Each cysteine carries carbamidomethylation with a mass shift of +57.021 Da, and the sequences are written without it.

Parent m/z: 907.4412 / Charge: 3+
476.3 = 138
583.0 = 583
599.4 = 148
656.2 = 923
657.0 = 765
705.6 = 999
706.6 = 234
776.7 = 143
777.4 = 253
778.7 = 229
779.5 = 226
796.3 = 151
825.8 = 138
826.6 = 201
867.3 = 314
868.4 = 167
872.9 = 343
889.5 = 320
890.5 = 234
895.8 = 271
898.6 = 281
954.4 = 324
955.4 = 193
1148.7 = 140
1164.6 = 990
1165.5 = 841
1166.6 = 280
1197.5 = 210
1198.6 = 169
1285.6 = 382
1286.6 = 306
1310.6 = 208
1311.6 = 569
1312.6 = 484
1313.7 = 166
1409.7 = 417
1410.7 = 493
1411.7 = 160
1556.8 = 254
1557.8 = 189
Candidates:
  ILPDNNEANTDLVFPISDFESQNK, 0.90
Theoretical neutral mass: 2719.2977 Da
Precursor mass error: +1.5 ppm
Matched intensity: 65%
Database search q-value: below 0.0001
Residues the ladder does not order: I1-E7, A8-D11, P15-I16, S17-E20, S21-K24
Ion assignments:
- 476.3: y4
- 583.0: y10++
- 599.4: b11++
- 656.2: b12++ or y11++
- 705.6: b13++ or y12++
- 778.7: b14++
- 796.3: b7
- 867.3: y7 or b8
- 954.4: y8
- 955.4: y8 iso1
- 1164.6: y10
- 1165.5: y10 iso1
- 1197.5: b11
- 1198.6: b11 iso1
- 1310.6: b12
- 1311.6: y11
- 1312.6: y11 iso1
- 1409.7: b13
- 1410.7: y12
- 1411.7: y12 iso1
- 1556.8: b14
- 1557.8: b14 iso1

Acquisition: The sample under study is from Magallana gigas. Sample conditions: material: gill mitochondria; extract: phosphoprotein-enriched mitochondrial proteins. Proteins were digested with trypsin. Fragment masses are of low resolution, good to about 0.5 m/z.